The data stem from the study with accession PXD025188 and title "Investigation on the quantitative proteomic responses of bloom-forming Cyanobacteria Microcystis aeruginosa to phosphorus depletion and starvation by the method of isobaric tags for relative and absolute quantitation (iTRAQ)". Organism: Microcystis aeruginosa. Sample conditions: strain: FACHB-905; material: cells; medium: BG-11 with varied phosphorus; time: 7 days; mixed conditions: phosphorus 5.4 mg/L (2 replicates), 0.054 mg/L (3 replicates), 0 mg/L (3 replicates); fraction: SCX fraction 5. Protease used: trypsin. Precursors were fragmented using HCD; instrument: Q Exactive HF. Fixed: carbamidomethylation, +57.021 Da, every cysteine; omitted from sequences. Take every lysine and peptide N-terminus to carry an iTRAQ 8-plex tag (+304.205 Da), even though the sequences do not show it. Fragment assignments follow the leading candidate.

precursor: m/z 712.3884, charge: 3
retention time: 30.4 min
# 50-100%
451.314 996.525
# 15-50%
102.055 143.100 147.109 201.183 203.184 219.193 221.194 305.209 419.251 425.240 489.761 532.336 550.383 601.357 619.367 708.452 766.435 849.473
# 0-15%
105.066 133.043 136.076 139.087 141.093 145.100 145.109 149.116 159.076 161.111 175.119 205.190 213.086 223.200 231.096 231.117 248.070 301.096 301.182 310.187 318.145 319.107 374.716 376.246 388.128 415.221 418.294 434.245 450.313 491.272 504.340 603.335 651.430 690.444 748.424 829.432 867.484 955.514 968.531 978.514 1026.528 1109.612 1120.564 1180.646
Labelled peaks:
451.314 y(1)
996.525 b(6)
532.336 b(2)
419.251 b(1)
619.367 b(3)
550.383 y(2)
708.452 y(4)
102.055 imm(E)
766.435 b(4)
849.473 b(5)-H2O
305.209 whole tag
601.357 b(3)-H2O
301.096 int(ASC-H2O)
133.043 imm(C(cam))
867.484 b(5)
1109.612 b(7)
248.070 int(SC)
651.430 y(3)
955.514 y(6)
978.514 b(6)-H2O
504.340 a(2)
213.086 int(TE-H2O)
748.424 b(4)-H2O
968.531 a(6)
231.096 int(TE)
690.444 y(4)-H2O
1180.646 b(8)
319.107 int(ASC)
159.076 int(AS)
Possible sequences:
1. NLSFTEIASCGTVK (99%)
PTMs: only the fixed ones
Precursor mass error: -5.6 ppm
Matched intensity: 57%
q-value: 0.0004
Protein match: McnG protein (mcnG, B0JJX5)
Residues: 131-144
Protein's organism: Microcystis aeruginosa
Neutral mass: 2134.143 Da
Order taken from the database: S9-C10